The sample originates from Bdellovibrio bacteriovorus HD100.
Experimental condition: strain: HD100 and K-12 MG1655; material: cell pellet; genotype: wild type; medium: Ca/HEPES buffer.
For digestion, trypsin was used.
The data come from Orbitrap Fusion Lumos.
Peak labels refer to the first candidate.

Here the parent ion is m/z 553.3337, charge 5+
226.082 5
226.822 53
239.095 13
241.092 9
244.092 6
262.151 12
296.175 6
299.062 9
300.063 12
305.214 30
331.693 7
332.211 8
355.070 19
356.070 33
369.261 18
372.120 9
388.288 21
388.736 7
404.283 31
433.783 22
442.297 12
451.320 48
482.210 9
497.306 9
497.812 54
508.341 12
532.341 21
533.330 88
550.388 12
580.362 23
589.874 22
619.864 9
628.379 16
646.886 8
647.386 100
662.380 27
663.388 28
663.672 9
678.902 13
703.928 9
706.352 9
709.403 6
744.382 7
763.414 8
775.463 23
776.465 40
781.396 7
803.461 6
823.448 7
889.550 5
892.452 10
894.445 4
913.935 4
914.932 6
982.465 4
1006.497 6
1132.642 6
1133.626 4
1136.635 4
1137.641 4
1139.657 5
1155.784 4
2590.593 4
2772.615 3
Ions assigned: y1 at 451.320 | y2 at 580.362 | y3 at 709.403 | y4 at 823.448 | y5++ at 628.379 | y6++ at 678.902 | b1++ at 369.261 | b2++ at 433.783 | b3++ at 497.812 | b4++ at 533.330 | b5++ at 589.874 | b6++ at 647.386 | b7++ at 703.928 | y5-NH3++ at 619.864 | NE-H2O internal at 226.082 | NE internal at 244.092 | tag ion at 305.214
Leading candidate: [TMTpro]-K[TMTpro]EQALDITK[TMTpro]NEEK[TMTpro] - 50%; or [TMTpro]-K[TMTpro]EQALDLTK[TMTpro]NEEK[TMTpro] - 50%
These differ only by I and L, which have the same mass.